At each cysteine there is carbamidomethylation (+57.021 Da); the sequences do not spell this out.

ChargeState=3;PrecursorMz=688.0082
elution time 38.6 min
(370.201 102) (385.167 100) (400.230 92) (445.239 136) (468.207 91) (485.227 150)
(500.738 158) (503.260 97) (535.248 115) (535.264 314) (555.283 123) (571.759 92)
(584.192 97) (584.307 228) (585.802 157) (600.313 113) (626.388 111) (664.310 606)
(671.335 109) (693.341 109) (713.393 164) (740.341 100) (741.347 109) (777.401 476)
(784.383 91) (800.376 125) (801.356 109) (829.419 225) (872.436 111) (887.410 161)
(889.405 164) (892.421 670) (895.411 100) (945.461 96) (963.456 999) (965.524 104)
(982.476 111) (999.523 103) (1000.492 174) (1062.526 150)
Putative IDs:
1. VAVEGQSESIVADIENM(ox)VR: 99%
Mods: oxidation on M17; Calculated monoisotopic mass: 2061.0048 Da; Mass error: -1.0 ppm; Intensity explained: 59%; Bond coverage: 10 of 18; Measured neutral mass: 2061.003 Da; Order not fixed by the main ion series: V1-Q6, N16-R19
Peak labels: y8 963.456, y7 892.421, y5 664.310, y6 777.401, y4 535.264, b6 584.307, b10 1000.492, y6-CH4SO 713.393, b9 887.410, y9 1062.526, b8 800.376, y5-CH4SO 600.313, b10-H2O 982.476, b7 671.335

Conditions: The sample originates from Nicotiana benthamiana. Conditions of this sample: material: leaf; treatment: TurboID-EYFP-p14 (bait); extract: streptavidin enrichment of biotinylated proteins; dose: 200 µM biotin; time: 40 h post-infiltration plus 6 h biotin; method: timsTOF Pro 2, DDA. Proteins were proteolysed with trypsin.